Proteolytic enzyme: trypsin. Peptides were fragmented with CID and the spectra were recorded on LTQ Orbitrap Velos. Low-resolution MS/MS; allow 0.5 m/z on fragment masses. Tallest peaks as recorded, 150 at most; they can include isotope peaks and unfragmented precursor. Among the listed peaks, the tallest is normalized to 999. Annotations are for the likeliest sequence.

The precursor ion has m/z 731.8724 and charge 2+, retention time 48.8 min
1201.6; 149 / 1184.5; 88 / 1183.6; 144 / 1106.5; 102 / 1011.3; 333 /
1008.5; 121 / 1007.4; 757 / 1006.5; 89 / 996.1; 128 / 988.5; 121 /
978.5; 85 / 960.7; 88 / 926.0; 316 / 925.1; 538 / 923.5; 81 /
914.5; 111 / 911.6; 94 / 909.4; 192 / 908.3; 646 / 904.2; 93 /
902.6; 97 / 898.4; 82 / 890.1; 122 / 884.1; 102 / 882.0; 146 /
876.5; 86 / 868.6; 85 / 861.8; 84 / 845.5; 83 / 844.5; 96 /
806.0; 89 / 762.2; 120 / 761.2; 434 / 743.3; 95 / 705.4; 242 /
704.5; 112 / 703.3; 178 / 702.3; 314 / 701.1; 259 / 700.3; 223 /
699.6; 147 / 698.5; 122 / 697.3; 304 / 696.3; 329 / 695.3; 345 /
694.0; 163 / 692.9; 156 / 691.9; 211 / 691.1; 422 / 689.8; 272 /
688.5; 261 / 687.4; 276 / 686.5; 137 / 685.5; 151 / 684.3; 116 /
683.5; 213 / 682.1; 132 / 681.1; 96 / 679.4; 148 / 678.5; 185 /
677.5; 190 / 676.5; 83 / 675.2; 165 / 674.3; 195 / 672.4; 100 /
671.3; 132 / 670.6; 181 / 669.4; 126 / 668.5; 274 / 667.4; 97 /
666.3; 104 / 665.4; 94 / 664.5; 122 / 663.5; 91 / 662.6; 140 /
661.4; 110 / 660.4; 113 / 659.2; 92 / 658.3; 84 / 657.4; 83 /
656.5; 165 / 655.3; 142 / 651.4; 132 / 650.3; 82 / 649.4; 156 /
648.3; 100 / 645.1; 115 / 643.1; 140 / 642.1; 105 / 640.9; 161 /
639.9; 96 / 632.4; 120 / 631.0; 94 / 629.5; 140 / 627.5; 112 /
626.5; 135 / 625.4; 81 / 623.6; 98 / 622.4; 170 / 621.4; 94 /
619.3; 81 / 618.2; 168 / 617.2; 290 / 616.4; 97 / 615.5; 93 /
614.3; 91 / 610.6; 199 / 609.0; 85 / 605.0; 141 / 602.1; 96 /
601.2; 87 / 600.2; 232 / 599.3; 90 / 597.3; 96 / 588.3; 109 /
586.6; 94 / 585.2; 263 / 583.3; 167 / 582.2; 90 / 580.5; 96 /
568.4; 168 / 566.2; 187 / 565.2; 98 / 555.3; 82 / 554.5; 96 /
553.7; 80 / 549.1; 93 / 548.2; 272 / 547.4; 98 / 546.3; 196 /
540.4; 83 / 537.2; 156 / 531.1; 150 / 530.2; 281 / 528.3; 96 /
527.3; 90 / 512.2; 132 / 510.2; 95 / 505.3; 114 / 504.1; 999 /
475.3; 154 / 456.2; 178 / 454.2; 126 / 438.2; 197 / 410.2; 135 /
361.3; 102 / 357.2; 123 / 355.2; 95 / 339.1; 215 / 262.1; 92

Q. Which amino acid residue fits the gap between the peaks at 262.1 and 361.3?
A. The interval measures 99.2 and matches valine (V), residue mass 99.1.

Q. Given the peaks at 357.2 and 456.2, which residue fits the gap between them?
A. That is a gap of 99.0, so it matches valine (V) (residue mass 99.1).

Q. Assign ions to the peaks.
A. [(262.1, "y2 +SR"), (361.3, "y3 +V"), (475.3, "y4 +N"), (546.3, "y5 +A"), (674.3, "y6 +Q"), (761.2, "y7 +S"), (908.3, "y8 +M[Oxidation]"), (1007.4, "y9 +V"), (504.1, "y9(2+)"), (1106.5, "y10 +V"), (357.2, "b3 +EIN"), (456.2, "b4 +V"), (702.3, "b6 +VM[Oxidation]"), (988.5, "b9 +SQA"), (1201.6, "b11 +NV"), (339.1, "b3-H2O"), (438.2, "b4-H2O"), (537.2, "b5-H2O"), (527.3, "a5"), (703.3, "b6 isotope"), (762.2, "y7 isotope"), (909.4, "y8 isotope"), (1008.5, "y9 isotope")]

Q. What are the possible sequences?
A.
  EINVVM[Oxidation]SQANVSR (confidence 99%)

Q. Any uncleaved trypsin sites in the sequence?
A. There are none.

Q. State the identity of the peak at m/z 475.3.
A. The peak at m/z 475.3 belongs to y4, i.e. the last 4 residues (NVSR), charge 1+.